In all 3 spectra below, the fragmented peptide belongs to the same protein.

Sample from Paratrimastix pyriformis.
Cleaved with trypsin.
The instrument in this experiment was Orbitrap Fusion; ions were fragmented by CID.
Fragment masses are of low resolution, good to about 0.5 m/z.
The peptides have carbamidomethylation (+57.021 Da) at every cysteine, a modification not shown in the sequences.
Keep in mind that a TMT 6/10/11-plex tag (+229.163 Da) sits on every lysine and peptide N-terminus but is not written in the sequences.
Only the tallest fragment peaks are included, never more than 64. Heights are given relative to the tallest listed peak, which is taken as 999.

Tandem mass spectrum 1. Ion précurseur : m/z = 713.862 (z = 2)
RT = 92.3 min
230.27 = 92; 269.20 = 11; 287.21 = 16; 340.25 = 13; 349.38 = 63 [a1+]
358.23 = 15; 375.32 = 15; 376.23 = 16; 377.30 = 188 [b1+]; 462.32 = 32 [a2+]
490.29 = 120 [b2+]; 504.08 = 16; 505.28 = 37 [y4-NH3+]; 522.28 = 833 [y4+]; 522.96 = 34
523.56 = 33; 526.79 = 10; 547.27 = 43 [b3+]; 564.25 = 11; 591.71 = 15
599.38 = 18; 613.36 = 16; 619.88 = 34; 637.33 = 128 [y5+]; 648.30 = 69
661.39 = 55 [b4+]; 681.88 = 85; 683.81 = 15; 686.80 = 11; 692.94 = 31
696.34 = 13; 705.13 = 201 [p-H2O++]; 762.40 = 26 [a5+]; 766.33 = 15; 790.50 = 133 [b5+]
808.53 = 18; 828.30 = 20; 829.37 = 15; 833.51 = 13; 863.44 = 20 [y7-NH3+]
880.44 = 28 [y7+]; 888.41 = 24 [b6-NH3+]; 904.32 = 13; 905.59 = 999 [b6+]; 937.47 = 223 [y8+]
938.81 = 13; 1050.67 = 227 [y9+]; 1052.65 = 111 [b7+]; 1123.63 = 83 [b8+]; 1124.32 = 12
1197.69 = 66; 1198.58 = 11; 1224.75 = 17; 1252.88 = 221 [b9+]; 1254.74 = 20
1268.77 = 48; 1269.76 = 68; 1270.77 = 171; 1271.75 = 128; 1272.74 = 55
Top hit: FIGNEDFAER (secure)

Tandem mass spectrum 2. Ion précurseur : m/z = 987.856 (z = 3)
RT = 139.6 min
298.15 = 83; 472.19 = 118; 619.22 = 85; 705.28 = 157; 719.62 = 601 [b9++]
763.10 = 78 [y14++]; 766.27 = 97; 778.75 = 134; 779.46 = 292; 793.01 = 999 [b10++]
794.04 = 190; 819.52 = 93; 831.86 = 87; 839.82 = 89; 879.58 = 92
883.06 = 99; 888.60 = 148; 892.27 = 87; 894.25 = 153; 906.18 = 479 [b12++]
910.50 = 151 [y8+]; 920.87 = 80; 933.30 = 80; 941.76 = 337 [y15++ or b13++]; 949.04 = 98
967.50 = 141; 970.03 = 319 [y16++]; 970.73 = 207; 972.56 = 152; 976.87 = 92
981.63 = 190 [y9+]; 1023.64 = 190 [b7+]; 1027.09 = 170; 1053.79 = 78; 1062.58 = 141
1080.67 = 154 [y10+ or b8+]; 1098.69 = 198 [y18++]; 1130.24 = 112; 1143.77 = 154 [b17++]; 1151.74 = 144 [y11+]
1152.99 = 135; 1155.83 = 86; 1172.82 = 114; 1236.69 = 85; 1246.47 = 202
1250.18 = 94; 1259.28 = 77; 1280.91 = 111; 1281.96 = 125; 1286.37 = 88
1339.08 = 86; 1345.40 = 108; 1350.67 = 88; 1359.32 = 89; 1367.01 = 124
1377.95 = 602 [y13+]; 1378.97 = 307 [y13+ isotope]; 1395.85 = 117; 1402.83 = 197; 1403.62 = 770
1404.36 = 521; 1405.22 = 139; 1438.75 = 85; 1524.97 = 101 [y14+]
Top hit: GNAFFQEGKFPEAVAAYTESLAR (secure)

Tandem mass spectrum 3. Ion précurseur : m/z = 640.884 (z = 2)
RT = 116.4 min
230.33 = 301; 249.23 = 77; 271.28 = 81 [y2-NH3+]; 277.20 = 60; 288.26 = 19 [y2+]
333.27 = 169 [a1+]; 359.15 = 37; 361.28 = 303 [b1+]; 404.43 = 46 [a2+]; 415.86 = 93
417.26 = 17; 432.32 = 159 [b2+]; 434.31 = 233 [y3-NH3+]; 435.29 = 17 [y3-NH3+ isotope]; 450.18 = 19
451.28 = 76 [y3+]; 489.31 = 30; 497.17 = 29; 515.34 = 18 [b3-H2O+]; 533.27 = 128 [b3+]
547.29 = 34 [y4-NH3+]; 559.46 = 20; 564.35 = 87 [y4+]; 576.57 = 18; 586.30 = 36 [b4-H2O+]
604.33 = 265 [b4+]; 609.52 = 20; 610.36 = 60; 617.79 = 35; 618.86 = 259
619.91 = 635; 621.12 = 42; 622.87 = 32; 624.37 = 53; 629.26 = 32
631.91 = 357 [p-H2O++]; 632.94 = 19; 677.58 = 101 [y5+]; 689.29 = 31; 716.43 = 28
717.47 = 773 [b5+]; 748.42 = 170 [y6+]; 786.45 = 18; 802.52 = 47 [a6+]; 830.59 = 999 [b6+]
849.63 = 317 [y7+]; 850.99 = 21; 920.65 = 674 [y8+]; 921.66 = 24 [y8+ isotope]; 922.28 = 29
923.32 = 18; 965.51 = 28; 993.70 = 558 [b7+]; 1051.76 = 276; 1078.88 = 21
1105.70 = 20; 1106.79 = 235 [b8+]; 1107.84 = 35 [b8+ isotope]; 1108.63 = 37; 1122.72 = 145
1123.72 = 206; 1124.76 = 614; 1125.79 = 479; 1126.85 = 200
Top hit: MATALIYLR (secure)

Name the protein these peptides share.
Hsp70-Hsp90 organizing protein 2 (PAPYR_10873, A0ABQ8U510).

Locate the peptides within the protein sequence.
MATALIYLR (78-86), FIGNEDFAER (450-459), GNAFFQEGKFPEAVAAYTESLAR (599-621).

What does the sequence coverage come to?
Covered: 42 of 780 residues = 5%.